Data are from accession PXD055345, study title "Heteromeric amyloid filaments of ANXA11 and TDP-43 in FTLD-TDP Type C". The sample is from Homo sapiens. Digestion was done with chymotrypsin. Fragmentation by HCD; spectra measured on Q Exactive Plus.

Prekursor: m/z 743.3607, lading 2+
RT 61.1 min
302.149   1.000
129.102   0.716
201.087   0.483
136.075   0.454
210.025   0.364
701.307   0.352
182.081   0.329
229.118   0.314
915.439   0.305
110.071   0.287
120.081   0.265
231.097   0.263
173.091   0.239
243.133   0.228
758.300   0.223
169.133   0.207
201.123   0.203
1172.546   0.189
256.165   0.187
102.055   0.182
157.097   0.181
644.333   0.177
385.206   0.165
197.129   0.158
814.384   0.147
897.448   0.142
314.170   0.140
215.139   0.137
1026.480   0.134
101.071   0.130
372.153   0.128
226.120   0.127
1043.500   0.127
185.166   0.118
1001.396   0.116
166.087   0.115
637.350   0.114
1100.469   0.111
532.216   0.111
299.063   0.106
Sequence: AEIEQTITLDHSE - 0.90
Modifications: none
Elemental formula: C62H100N16O26
Calculated monoisotopic mass: 1484.6995 Da
Share of listed intensity explained: 30%
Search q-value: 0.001
Source protein: Ankyrin-2 (ANK2, Q01484)
Observed mass: 1484.707 Da
Cleavage: one end was not made by the enzyme
Order not shown by the fragments: A1-E2, T8-D10, H11-E13
Ion assignments:
- 201.087: b2
- 701.307: y6
- 915.439: y8
- 110.071: H immonium
- 173.091: a2
- 1172.546: y10
- 102.055: E immonium
- 814.384: y7
- 314.170: b3
- 1026.480: y9-NH3
- 101.071: Q immonium
- 372.153: y3
- 1043.500: y9